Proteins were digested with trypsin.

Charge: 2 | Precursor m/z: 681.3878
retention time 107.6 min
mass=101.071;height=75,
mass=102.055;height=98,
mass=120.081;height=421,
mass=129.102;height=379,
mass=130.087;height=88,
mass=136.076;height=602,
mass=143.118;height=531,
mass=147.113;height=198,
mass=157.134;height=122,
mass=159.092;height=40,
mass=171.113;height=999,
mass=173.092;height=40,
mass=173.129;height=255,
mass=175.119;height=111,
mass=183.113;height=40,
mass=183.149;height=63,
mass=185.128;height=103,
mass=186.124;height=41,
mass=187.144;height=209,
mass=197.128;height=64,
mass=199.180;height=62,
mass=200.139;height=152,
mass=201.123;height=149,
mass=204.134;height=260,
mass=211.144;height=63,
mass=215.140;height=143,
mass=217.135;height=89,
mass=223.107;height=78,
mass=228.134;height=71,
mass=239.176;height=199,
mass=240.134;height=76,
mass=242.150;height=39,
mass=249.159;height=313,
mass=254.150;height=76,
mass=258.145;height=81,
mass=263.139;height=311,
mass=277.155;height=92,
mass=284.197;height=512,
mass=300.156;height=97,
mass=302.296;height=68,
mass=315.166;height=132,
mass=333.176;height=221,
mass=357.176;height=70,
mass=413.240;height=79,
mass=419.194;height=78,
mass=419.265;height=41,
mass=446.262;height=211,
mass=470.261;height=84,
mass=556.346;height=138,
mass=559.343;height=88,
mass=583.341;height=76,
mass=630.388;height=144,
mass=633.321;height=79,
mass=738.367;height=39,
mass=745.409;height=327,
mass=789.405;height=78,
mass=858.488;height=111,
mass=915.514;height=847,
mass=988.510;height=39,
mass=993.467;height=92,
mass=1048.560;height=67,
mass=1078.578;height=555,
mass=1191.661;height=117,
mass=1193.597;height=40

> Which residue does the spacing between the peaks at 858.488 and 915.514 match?
The two peaks differ by 57.026; this matches glycine (G), residue mass 57.021.

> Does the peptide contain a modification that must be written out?
No reportable modification.

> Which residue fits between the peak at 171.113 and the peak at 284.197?
A difference of 113.084 is observed; it matches leucine or isoleucine (L/I), residue mass 113.084.

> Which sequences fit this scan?
VALYGIDALIEGK [99%]

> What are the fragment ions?
| m/z | ion |
|---|---|
| 102.06 | Imm-E |
| 129.10 | y1-H2O |
| 130.09 | y1-NH3 |
| 136.08 | Imm-Y |
| 143.12 | a2 |
| 147.11 | y1 |
| 157.13 | int AL-CO |
| 171.11 | b2 |
| 185.13 | int AL |
| 186.12 | y2-H2O |
| 204.13 | y2 |
| 249.16 | int LY-CO |
| 277.16 | int LY |
| 284.20 | b3 |
| 300.16 | int IDA |
| 315.17 | y3-H2O |
| 333.18 | y3 |
| 357.18 | int GIDA |
| 413.24 | int IDAL |
| 446.26 | y4 |
| 559.34 | y5 |
| 630.39 | y6 |
| 745.41 | y7 |
| 858.49 | y8 |
| 915.51 | y9 |
| 1078.58 | y10 |
| 1191.66 | y11 |